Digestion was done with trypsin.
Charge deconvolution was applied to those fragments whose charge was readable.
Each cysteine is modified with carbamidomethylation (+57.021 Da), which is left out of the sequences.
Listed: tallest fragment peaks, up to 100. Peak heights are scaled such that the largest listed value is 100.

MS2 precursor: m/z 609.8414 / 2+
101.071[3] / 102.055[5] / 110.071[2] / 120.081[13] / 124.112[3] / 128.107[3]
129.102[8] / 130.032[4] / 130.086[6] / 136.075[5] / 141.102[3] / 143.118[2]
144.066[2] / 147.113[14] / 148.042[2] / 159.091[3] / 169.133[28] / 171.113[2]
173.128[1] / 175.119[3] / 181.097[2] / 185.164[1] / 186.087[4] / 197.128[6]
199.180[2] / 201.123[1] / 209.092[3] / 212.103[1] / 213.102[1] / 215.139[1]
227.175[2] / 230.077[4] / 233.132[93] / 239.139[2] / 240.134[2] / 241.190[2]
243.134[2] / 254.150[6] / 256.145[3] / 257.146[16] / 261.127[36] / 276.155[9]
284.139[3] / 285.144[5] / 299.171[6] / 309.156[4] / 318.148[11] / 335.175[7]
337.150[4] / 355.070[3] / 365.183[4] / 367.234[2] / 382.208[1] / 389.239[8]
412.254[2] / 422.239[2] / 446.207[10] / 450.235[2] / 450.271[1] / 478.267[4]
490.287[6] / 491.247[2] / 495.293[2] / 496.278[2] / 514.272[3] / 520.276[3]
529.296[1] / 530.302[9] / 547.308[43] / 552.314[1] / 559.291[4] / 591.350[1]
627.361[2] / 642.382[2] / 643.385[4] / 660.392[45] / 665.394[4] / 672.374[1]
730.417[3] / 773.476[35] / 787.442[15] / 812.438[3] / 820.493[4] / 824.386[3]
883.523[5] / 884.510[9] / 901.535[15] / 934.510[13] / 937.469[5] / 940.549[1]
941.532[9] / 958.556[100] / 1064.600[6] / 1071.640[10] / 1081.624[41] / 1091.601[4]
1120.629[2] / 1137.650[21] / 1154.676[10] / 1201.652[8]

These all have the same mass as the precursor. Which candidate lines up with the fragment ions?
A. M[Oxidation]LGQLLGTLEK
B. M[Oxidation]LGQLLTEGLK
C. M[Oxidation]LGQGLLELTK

It's A: M[Oxidation]LGQLLGTLEK.

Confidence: near certain, 99%
Peak labels: y9 (958.556), a2 (233.132), y6 (660.392), y5 (547.308), b2 (261.127), y7 (773.476), y8 (901.535), y1 (147.113), b3 (318.148), b4 (446.207), y10 (1071.640), y2 (276.155), y8-NH3 (884.510), y9-NH3 (941.532), y3 (389.239), y1-H2O (129.102), b3-CH4SO (254.150), y4 (490.287), b2-CH4SO (197.128), y1-NH3 (130.086), internal LGQ (299.171), y8-H2O (883.523), E immonium (102.055), b5 (559.291), internal GQ (186.087), b7-CH4SO (665.394), b8-H2O (812.438), Q immonium (101.071), internal LE (243.134), internal LL-CO (199.180), b5-CH4SO (495.293), y6-H2O (642.382), internal LG (171.113), internal LGQL (412.254), internal LG-CO (143.118), internal LL (227.175), b4-CH4SO (382.208), internal TL (215.139), y5-H2O (529.296), y9-H2O (940.549), b6 (672.374)